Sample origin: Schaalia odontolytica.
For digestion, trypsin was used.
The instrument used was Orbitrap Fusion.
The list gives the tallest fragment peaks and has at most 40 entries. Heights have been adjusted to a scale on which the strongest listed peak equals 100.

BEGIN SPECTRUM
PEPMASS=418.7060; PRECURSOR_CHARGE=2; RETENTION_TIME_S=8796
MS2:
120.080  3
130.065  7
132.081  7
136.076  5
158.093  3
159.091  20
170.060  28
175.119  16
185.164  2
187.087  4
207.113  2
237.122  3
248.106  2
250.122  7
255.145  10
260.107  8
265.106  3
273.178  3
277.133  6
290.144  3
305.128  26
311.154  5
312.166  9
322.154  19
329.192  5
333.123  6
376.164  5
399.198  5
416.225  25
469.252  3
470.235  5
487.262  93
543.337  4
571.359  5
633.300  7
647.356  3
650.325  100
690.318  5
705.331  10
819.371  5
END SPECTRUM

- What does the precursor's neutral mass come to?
  That works out to 835.397 Da: (m/z − 1.00728) × 2.

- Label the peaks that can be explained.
  175.12: y_1, 329.19: y_3, 416.23: y_4, 487.26: y_5, 650.33: y_6, 158.09: y_1-NH3, 255.15: y_2-NH3, 312.17: y_3-NH3, 399.20: y_4-NH3, 469.25: y_5-H2O, 470.24: y_5-NH3, 633.30: y_6-NH3, 322.15: a_2, 136.08: Y immonium, 159.09: W immonium

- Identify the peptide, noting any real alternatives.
  - WYASGPR, probability 0.99

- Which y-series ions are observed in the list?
  y1, y3, y4, y5 and y6.

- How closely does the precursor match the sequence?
  Calculated m/z: 418.7061; error: -0.3 ppm.